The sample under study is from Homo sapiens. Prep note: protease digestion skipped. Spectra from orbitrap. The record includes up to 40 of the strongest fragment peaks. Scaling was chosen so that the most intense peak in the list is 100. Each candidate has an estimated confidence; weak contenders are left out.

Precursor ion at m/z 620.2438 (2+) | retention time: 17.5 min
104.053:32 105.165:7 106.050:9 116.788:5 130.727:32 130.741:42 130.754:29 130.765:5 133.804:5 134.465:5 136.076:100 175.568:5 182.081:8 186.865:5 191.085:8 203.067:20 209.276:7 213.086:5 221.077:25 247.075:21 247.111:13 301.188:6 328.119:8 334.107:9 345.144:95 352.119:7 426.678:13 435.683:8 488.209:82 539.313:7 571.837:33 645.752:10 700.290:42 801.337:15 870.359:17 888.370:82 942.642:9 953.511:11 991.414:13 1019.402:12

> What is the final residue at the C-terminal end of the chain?
S (serine).

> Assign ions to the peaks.
888.37 -> b8 | 488.21 -> b4 | 700.29 -> b6 | 104.05 -> imm(M) | 221.08 -> y2 | 247.08 -> int MD | 203.07 -> y2-H2O | 870.36 -> b8-H2O | 801.34 -> b7 | 991.41 -> a9 | 1019.40 -> b9 | 334.11 -> y3-H2O | 106.05 -> y1 | 435.68 -> b8-H2O^2 | 352.12 -> y3 | 213.09 -> int DP

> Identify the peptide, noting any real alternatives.
  RSEDPDTSMDS - 0.99

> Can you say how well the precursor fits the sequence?
Theoretical m/z 620.2433; mass error +0.8 ppm.